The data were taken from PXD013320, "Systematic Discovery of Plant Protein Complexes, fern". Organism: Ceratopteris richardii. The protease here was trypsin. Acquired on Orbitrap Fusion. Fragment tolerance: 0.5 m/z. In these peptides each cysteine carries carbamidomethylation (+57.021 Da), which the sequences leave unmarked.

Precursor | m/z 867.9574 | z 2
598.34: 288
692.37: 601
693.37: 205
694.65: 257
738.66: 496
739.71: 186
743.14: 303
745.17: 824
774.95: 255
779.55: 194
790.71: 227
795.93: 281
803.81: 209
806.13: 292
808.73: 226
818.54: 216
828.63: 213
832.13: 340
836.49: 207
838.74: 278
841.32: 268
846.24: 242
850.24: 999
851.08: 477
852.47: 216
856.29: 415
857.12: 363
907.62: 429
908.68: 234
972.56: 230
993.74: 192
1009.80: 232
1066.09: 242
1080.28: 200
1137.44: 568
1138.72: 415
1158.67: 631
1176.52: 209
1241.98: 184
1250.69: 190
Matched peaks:
598.34: b5
694.65: y12++
745.17: y13++
907.62: y8
908.68: y8 M+1
1137.44: y10
1250.69: y11
Hits:
1) FVTHIDDYAIQALTK (confidence 0.90)
PTMs: none | Formula: C80H123N19O24 | Monoisotopic mass: 1733.8988 Da | Mass error: +0.8 ppm | Share of listed intensity explained: 21% | Bonds covered: 5 of 14 | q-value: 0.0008 | Organism: Ceratopteris richardii | Precursor neutral mass: 1733.900 Da | Order not shown by the fragments: F1-V2, Y8-K15